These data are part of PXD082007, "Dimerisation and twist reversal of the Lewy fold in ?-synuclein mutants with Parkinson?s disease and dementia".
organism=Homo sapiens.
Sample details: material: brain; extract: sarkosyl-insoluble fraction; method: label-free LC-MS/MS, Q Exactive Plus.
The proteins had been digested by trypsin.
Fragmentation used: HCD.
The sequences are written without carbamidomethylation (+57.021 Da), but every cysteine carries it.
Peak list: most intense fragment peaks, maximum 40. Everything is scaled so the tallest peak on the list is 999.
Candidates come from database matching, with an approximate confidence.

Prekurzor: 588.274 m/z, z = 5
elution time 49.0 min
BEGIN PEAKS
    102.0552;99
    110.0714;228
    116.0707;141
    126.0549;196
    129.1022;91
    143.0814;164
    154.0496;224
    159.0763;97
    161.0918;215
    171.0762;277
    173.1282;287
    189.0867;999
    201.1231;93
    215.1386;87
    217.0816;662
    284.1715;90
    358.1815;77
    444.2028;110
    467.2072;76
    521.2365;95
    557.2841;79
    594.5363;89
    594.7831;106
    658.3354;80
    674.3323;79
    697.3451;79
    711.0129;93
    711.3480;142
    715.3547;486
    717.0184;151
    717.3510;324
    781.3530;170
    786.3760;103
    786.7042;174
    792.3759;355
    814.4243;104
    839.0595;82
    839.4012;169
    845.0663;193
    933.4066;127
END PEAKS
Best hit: SESTGTPGHLRSDTEHSTNEVGTLCHK [90%]
Formula: C118H189N39O47S | Calculated monoisotopic mass: 2936.3319 Da | Backbone bonds with an ion: 9 of 26 | Protein: Oxidation resistance protein 1 (OXR1, Q8N573) | Protein positions: 386-412 | Organism: Homo sapiens | Precursor neutral mass: 2936.334 Da | Residues the ladder does not order: S1-E2, S3-T4, G5-T6, P7-E20, H26-K27
Ion assignments: a2 at 189.0867, b2 at 217.0816, y6 at 715.3547, y21(3+) at 792.3759, Imm-H at 110.0714, y23(3+) at 845.0663, y3 at 444.2028, y7 at 814.4243, Imm-E at 102.0552, int TG at 159.0763, y1-H2O at 129.1022, y2 at 284.1715, int TL at 215.1386, y5 at 658.3354, y6-H2O at 697.3451, y4 at 557.2841, y6(2+) at 358.1815